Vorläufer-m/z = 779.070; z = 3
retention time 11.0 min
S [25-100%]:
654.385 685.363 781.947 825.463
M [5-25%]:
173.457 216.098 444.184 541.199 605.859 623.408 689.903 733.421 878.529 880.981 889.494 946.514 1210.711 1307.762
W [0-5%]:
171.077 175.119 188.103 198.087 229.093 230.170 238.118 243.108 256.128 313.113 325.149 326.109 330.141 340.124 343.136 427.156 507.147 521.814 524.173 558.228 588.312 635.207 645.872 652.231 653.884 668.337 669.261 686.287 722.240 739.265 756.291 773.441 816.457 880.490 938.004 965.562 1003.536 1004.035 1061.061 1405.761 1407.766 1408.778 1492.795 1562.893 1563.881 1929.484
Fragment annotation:
ion	m/z
y1	175.119
y5	588.312
y6	685.363
y7++	521.814
y9	1210.711
y9++	605.859
y10	1307.762
y10++	654.385
y11++	689.903
y12++	733.421
y13	1562.893
y13++	781.947
y14++	825.463
y15++	889.494
y16++	946.514
y17++	1003.536
b2	216.098
b3	330.141
b4	444.184
b5	558.228
b6	686.287
y6-NH3	668.337
y10-NH3++	645.872
y14-H2O++	816.457
y15-H2O++	880.490
y15-NH3++	880.981
y16-NH3++	938.004
b2-H2O	198.087
b3-NH3	313.113
b4-NH3	427.156
b5-NH3	541.199
b6-NH3	669.261
b7-NH3	756.291
a2	188.103
internal-NN	229.093
internal-PSA-H2O	238.118
internal-NQ	243.108
internal-PSA	256.128
internal-NNN	343.136
internal-PPAK(tmt)	623.408
intact tag	230.170
y17++ isotope	1004.035
Putative peptide: NTNNNQSPSAPPAK(tmt)PPSTQR [0.99]
Molecular formula: C94[13C]4H160N31[15N]O34
Cleavages seen: 14 of 19
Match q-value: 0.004
Source protein: A-kinase anchor protein 4 (AKAP4, Q5JQC9)
Location: 184-203
Precursor neutral mass: 2334.188 Da

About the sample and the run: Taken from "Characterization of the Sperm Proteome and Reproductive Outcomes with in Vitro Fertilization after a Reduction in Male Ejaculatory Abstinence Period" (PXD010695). The specimen is from Homo sapiens. Sample conditions: material: sperm from semen; clinical group: normal. Digest: trypsin. The peptide ions were fragmented by HCD; the mass spectrometer was Orbitrap Fusion.